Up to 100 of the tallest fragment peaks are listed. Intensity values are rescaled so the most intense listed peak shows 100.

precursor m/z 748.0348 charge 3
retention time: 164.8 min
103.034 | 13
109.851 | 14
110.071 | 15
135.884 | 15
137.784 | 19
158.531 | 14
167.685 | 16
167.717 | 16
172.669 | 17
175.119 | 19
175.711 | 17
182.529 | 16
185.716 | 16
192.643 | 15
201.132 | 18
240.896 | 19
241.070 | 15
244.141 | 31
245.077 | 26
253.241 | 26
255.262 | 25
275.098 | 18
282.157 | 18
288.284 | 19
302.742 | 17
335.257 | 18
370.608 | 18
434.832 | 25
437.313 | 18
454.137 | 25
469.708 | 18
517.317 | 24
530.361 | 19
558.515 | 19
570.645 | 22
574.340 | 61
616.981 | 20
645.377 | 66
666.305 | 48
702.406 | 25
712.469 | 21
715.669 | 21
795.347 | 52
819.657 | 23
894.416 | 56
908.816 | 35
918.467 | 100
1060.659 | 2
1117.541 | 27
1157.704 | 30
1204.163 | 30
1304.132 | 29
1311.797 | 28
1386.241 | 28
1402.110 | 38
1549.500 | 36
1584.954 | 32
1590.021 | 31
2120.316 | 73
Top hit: [TMT6plex]-SISGAGTDESTLVEIMC[Carbamidomethyl]SR
Posterior probability: 99%
Mods: a TMT 6/10/11-plex tag on the N-terminus and carbamidomethylation on C17; Error: +0.3 ppm; Explained intensity: 29%; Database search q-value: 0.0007; From protein: Annexin (MGAL_10B044679, A0A8B6DAC4); Organism: Mytilus galloprovincialis; Neutral mass: 2241.083 Da; Stretches of unproven order: S1-S3, G6-D8, E9-L12, I15-S18
Labelled peaks: [(918.467, "b8"), (645.377, "b5"), (574.340, "b4"), (894.416, "y7"), (795.347, "y6"), (666.305, "y5"), (244.141, "y2-H2O"), (517.317, "b3"), (175.119, "y1")]

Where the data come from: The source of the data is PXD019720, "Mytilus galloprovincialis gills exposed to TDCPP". The biological source of the sample is Mytilus galloprovincialis. Conditions of this sample: run type: fraction series; material: gills; mixed conditions: control, solvent control (acetone) and TDCPP 10 µg/L at 7 and 28 days; extract: high pH reversed-phase peptide fraction; fraction: fraction 4. Peptides were produced with trypsin as the protease. Instrument | LTQ Orbitrap Elite.